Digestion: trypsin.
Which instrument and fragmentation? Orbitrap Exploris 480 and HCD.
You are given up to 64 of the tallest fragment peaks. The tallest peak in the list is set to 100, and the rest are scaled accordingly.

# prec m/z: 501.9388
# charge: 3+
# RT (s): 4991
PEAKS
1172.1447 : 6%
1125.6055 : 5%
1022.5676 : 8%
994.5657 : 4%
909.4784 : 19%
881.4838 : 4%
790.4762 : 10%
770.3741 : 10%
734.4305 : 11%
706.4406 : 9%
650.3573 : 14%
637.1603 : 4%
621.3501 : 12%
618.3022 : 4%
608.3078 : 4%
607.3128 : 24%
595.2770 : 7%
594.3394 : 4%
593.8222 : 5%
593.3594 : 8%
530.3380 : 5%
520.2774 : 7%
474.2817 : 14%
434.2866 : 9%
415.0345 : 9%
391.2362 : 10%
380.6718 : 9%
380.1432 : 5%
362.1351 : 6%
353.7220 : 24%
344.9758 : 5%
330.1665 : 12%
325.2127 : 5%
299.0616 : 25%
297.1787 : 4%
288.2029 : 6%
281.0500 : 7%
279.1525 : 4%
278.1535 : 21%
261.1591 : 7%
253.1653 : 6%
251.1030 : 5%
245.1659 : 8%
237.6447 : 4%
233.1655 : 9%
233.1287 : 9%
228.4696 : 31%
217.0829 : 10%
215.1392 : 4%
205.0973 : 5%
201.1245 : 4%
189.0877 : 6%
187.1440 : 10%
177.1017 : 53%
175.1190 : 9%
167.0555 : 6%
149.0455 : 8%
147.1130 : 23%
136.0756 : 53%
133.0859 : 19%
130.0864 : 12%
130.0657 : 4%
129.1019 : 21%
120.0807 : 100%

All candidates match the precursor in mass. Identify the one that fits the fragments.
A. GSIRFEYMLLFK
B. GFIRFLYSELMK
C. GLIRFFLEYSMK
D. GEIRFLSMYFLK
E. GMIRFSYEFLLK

Best fit: B

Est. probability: 99%
Peaks accounted for:
mz,ion
120.0807,F immonium
177.1017,a2
136.0756,Y immonium
607.3128,y5
147.1130,y1
278.1535,y2
129.1019,y1-H2O
474.2817,b4
650.3573,y10++
621.3501,b5
330.1665,int SEL
130.0864,y1-NH3
734.4305,b6
217.0829,int SE
770.3741,y6
391.2362,y3
233.1655,int FI-CO
706.4406,a6
593.3594,a5
520.2774,y4
261.1591,int FI
362.1351,int YSE-H2O
189.0877,int SE-CO
205.0973,b2
593.8222,y9++
251.1030,int YS
380.1432,int YSE
237.6447,b4++